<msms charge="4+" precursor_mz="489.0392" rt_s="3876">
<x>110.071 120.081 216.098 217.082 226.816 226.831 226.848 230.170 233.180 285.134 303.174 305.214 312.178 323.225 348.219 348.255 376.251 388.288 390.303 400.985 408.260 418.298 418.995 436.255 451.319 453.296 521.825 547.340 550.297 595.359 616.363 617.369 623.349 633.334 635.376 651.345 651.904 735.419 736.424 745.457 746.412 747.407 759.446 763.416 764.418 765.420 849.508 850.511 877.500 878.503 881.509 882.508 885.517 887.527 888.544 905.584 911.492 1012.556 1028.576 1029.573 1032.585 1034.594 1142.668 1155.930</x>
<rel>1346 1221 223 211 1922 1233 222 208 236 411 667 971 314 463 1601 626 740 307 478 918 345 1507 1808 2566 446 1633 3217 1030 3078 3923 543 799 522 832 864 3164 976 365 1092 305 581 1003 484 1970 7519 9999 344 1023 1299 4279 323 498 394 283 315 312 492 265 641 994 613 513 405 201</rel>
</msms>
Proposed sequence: [+304.2071]-MNTLFHNALK[+304.2071]R
Match confidence: 0.99
Backbone bonds with an ion: 6 of 10 | From protein: uroporphyrinogen decarboxylase (hemE, Q6MHT6) | Position in protein: 1-11 | Organism: Bdellovibrio bacteriovorus | Measured neutral mass: 1952.128 Da | Order not fixed by the main ion series: N7-R11
Labelled peaks: 110.07 imm. H, 120.08 imm. F, 216.10 int(NT), 285.13 int(FH), 305.21 cleaved tag, 348.22 y6+++, 408.26 a1, 436.26 b1, 453.30 y5++, 521.83 y6++, 550.30 b2, 595.36 y7++, 623.35 a3, 633.33 b3-H2O, 651.35 b3, 651.90 y8++, 746.41 b4-H2O, 747.41 b4-NH3, 759.45 y10++, 881.51 b10-NH3++, 905.58 y5, 911.49 b5

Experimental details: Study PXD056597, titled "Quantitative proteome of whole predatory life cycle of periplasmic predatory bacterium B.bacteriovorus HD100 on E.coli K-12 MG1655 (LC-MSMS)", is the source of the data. This one is from Bdellovibrio bacteriovorus HD100. Conditions of this sample: strain: HD100 and K-12 MG1655; material: cell pellet; genotype: wild type; medium: Ca/HEPES buffer. enzyme=trypsin. Recorded on Orbitrap Fusion Lumos.